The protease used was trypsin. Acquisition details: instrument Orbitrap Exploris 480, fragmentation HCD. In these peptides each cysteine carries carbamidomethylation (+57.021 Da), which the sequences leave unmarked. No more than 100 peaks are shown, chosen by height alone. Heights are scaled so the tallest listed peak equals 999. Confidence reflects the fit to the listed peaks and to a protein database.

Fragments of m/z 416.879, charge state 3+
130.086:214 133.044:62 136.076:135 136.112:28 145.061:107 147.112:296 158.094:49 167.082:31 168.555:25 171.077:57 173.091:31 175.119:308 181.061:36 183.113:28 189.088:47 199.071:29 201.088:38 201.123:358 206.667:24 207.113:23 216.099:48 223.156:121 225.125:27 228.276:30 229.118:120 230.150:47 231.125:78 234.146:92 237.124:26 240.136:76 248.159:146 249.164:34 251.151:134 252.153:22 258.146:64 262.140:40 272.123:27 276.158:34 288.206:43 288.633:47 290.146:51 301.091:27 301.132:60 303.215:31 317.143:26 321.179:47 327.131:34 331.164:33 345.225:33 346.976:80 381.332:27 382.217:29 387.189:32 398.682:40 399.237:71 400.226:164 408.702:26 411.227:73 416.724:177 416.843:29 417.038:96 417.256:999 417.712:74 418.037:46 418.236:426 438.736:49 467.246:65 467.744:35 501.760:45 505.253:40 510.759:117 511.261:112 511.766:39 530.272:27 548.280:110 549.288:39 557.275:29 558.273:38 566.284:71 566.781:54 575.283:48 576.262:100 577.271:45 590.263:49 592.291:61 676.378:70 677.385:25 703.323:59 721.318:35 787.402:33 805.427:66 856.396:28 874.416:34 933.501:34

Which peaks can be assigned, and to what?
y1 147.112; y2 248.159; y3 411.227; y4 548.280; y5 676.378; y6 805.427; y7^2+ 438.736; y8^2+ 467.246; y9^2+ 510.759; y10^2+ 575.283; b2 229.118; y1-NH3 130.086; y2-H2O 230.150; y4-H2O 530.272; y6-H2O 787.402; y9-H2O^2+ 501.760; y10-H2O^2+ 566.284; a2 201.123; SG internal 145.061; AE-CO internal 173.091; AE internal 201.088; SGA internal 216.099; EK-H2O internal 240.136; EK internal 258.146; HY internal 301.132; Imm-Y 136.076; y2 M+1 249.164; y8^2+ M+1 467.744; y9^2+ M+1 511.261; y9^2+ M+2 511.766; y4 M+1 549.288; y10-H2O^2+ M+1 566.781; y5 M+1 677.385

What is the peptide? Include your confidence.
* VESGAEKHYTK (near certain)

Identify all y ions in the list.
y1, y2, y3, y4, y5, y6, y7, y8, y9 and y10.

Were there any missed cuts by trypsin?
1, C-terminal to K7.

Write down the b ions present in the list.
b2.

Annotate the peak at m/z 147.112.
The ion observed at m/z 147.112 is y1. It represents the last residue (K), charge 1+.